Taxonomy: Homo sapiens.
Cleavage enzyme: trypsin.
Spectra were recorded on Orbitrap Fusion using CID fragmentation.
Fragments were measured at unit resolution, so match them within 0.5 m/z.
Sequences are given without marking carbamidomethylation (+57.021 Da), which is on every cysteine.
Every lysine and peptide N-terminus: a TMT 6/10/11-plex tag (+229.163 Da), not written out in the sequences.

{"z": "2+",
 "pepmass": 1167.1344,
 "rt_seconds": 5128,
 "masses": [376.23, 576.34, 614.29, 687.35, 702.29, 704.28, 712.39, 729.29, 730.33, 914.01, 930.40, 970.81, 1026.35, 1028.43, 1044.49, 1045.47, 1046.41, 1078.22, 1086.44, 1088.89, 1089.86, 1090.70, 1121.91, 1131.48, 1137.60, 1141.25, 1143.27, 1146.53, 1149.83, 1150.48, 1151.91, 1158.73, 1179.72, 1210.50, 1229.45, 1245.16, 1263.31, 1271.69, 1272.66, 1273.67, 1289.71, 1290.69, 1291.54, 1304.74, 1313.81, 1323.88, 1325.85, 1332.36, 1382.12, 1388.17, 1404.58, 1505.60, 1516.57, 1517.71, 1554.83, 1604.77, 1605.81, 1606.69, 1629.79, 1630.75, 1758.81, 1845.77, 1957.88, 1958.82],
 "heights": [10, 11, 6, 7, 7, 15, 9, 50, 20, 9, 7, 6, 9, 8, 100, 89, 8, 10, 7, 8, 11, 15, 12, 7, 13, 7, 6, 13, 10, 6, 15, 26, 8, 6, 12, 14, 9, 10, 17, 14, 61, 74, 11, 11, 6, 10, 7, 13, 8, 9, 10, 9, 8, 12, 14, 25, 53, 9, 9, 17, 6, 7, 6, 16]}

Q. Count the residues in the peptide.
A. 17 residues in total.

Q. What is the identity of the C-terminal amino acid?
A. The residue is lysine (K).

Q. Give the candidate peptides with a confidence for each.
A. GNRGDSIDQCALIQSIK, probability 99%

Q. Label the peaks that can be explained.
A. 376.23 y1, 576.34 y3, 704.28 y4, 930.40 y6, 1289.71 y9, 1404.58 y10, 1517.71 y11, 1604.77 y12, 614.29 b4, 729.29 b5, 1044.49 b8, 1332.36 b10, 702.29 b11++, 1516.57 b12, 1629.79 b13, 1957.88 b16, 687.35 y4-NH3, 1271.69 y9-H2O, 1272.66 y9-NH3, 1758.81 y14-H2O, 712.39 b5-NH3, 1026.35 b8-H2O, 730.33 b5 isotope, 1273.67 y9-NH3 isotope

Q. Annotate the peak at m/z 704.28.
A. m/z 704.28, ion y4, the last 4 residues (QSIK), charge 1+.

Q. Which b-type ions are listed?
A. b4, b5, b8, b10, b11, b12, b13 and b16.

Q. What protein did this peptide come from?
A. Collagen alpha-3(VI) chain (COL6A3, P12111), residues 2368 to 2384.

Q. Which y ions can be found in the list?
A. y1, y3, y4, y6, y9, y10, y11 and y12.